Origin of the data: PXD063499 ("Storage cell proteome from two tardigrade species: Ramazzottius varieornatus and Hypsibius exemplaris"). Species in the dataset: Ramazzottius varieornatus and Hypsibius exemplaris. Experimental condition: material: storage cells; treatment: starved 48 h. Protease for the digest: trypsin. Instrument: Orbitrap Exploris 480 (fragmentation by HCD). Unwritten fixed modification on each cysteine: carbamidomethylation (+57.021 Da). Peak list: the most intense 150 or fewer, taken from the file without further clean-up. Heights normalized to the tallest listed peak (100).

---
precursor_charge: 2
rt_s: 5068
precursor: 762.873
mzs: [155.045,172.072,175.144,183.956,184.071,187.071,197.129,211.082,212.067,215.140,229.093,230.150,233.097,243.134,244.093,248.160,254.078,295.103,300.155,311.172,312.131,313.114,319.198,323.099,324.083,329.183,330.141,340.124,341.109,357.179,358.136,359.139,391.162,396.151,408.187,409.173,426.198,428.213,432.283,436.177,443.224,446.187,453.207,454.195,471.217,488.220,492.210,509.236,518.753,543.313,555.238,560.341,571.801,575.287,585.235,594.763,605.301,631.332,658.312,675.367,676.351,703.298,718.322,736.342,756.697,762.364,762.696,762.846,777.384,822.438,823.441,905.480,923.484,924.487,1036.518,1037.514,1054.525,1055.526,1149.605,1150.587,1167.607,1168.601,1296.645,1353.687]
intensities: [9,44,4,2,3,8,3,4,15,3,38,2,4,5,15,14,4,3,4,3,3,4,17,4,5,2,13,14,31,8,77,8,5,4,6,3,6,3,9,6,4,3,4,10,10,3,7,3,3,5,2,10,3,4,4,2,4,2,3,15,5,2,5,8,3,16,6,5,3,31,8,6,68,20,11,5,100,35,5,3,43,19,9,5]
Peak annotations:
248.16 y2
319.20 y3
432.28 y4
560.34 y5
675.37 y6
822.44 y7
923.48 y8
1054.53 y9
1167.61 y10
1296.65 y11
172.07 b2
229.09 b3
358.14 b4
471.22 b5
230.15 y2-H2O
543.31 y5-NH3
905.48 y8-H2O
1036.52 y9-H2O
1149.61 y10-H2O
1150.59 y10-NH3
155.05 b2-NH3
211.08 b3-H2O
212.07 b3-NH3
340.12 b4-H2O
341.11 b4-NH3
453.21 b5-H2O
454.20 b5-NH3
585.24 b6-NH3
330.14 a4
443.22 a5
187.07 internal-GE
215.14 internal-EI-CO
233.10 internal-MT
243.13 internal-EI
244.09 internal-DQ
300.16 internal-GEI
357.18 internal-DQL
391.16 internal-FDQ
428.21 internal-DQLA
492.21 internal-TFDQ
359.14 b4 iso1
823.44 y7 iso1
924.49 y8 iso1
1037.51 y9-H2O iso1
1055.53 y9 iso1
1168.60 y10 iso1
Rank 1: NGGEIMTFDQLATK
ID confidence: very high
Alternative assignments: none in contention
Chemical formula: C65H105N17O23S
Monoisotopic mass: 1523.7290 Da
Bond coverage: 11 of 13
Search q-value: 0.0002
Protein: Large ribosomal subunit protein eL18 (RvY_05693-1, A0A1D1UWF6)
Position in protein: 116-129
Protein's organism: Ramazzottius varieornatus
Precursor neutral mass: 1523.731 Da